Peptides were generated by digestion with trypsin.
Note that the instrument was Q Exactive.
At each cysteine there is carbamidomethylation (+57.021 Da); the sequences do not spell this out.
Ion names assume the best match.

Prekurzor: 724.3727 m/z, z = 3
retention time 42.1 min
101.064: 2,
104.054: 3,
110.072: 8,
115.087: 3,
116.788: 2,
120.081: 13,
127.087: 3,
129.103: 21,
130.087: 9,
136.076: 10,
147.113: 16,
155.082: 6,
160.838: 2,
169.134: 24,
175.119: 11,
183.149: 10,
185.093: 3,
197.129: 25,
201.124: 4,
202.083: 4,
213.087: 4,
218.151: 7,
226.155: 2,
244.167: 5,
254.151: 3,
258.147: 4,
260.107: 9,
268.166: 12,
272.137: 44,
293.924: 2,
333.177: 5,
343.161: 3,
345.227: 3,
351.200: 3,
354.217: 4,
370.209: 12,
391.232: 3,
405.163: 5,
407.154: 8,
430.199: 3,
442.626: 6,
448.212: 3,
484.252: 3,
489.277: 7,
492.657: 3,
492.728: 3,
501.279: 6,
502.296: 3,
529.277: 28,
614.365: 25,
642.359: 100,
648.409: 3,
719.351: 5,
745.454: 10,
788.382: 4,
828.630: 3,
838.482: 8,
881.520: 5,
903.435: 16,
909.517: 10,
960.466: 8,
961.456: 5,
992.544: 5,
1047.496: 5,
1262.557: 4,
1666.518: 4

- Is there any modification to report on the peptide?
  Yes, the following: deamidation on N2.

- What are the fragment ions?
  147.11 y1 +K, 218.15 y2 +A, 333.18 y3 +D, 448.21 y4 +D, 719.35 y7 +GTL, 903.44 y9 +PS, 960.47 y10 +G, 1047.50 y11 +S, 272.14 b2 +RN(+0.98), 430.20 b4 +SA, 529.28 b5 +V, 642.36 b6 +I, 370.21 b7++ +P, 838.48 b8 +V, 909.52 b9 +A, 129.10 y1-H2O, 130.09 y1-NH3, 201.12 y2-NH3, 101.06 y2-NH3++, 788.38 y8-H2O, 992.54 b10-H2O, 501.28 a5, 614.37 a6, 881.52 a9, 127.09 int(GP-CO), 155.08 int(GP), 169.13 int(PV-CO), 185.09 int(PS), 197.13 int(PV), 202.08 int(NS), 258.15 int(SAV), 268.17 int(PVA), 343.16 int(PSGT)

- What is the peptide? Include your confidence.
  RN(+0.98)SAVIPVATNSGPSGTLDDAK (confidence 98%)

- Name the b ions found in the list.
  b2, b4, b5, b6, b7, b8 and b9.

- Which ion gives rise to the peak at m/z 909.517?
  The ion at m/z 909.517 is b9, corresponding to the first 9 residues (RNSAVIPVA), charge 1+.

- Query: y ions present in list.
  y1, y2, y3, y4, y7, y9, y10 and y11.